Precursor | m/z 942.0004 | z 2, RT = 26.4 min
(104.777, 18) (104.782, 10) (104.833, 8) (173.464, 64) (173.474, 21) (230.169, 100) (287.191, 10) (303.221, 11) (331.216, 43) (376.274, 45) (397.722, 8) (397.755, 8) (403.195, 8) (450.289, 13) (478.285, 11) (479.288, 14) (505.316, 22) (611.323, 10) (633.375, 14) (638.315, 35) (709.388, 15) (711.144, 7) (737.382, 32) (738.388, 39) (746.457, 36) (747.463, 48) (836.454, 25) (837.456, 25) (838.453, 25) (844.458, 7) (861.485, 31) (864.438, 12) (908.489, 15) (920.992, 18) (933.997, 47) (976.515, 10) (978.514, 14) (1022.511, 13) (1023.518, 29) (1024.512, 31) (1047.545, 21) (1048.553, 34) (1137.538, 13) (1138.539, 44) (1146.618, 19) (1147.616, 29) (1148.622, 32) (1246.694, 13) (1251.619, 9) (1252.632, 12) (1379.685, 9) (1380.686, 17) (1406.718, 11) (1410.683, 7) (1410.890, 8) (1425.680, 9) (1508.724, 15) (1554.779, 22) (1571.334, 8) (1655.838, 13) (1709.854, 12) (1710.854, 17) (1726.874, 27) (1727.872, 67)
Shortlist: {"[TMT6plex]-TFC[Carbamidomethyl]VVADDLQEK[TMT6plex]": "firm"}
Molecular formula: C77[13C]8H137N17[15N]2O26S; Theoretical neutral mass: 1881.9912 Da; Precursor error: -2.6 ppm; Backbone bonds with an ion: 11 of 11; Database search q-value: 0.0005; Source protein: Methyltransferase-like protein (CTHT_0029030, G0S816); Location: 249-260; Precursor neutral mass: 1881.986 Da; Order not shown by the fragments: none
Peak labels:
mz,ion
376.274,y1
505.316,y2
633.375,y3
746.457,y4
861.485,y5
976.515,y6
1047.545,y7
1146.618,y8
331.216,b1
478.285,b2
638.315,b3
737.382,b4
836.454,b5
1022.511,b7
1137.538,b8
844.458,y5-NH3
303.221,a1
450.289,a2
709.388,a4
230.169,tag ion
837.456,b5 13C
838.453,b5 13C2

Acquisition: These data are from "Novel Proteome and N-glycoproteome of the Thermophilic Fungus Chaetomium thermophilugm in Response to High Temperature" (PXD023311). Organism: Thermochaetoides thermophila. Cleavage enzyme: trypsin. Recorded with HCD fragmentation (instrument: Q Exactive Plus).